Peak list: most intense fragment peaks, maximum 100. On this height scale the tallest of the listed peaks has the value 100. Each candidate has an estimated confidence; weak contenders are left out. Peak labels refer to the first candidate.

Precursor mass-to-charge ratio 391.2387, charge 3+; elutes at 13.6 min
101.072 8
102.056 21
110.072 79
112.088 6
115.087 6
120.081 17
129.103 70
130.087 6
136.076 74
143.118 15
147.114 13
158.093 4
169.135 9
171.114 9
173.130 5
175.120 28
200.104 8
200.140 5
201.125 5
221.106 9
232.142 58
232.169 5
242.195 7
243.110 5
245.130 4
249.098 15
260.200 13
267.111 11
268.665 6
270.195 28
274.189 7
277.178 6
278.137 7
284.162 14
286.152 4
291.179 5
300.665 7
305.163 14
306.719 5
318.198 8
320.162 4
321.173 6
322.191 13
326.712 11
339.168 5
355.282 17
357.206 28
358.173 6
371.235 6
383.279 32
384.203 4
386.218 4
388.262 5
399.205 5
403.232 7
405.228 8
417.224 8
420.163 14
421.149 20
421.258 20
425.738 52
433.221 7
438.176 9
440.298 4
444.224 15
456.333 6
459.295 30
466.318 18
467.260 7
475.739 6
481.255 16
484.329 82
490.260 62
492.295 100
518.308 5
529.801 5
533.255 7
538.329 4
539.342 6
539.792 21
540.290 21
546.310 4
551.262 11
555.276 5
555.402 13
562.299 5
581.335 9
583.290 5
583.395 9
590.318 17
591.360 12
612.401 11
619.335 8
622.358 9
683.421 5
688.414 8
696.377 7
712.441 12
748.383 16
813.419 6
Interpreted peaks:
y(1)	175.120
y(2)	322.191
y(3)	421.258
y(4)	492.295
y(5)	591.360
y(6)	688.414
y(9)^2	529.801
b(5)	581.335
b(5)^2	291.179
y(1)-NH3	158.093
y(2)-NH3	305.163
b(4)-NH3	467.260
immonium Q	101.072
immonium R-NH3	112.088
immonium F	120.081
Shortlist:
1) LKNQPVAVFR, probability 99%
Elemental formula: C54H90N16O13
Calculated mass: 1170.6873 Da
Explained intensity: 17%
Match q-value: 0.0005
From protein: Uncharacterized ArCR, COG2043 (DEACI_0882, A0A8S0X3M8)
Residues: 11-20
Species: Acididesulfobacillus acetoxydans
Order taken from the database: K2-Q4
Likely co-fragmented peptide: RLITVEHIRPDGR (4+, m/z 391.23): y(2) 232.142, b(2) 270.195, b(3) 383.279, y(4) 444.224, b(4) 484.329, b(5) 583.395, b(6) 712.441

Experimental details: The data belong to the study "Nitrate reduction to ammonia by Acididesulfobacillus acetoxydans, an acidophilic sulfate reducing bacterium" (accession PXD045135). The sample derives from Acididesulfobacillus acetoxydans. The sample: strain: DSM 29876; material: cells; medium: anoxic basal medium with glycerol and yeast extract; time: mid-exponential phase; treatment: nitrate as electron acceptor (20 mM nitrate). Protein cleavage by trypsin. Precursors were fragmented using HCD; instrument: Orbitrap Exploris 480.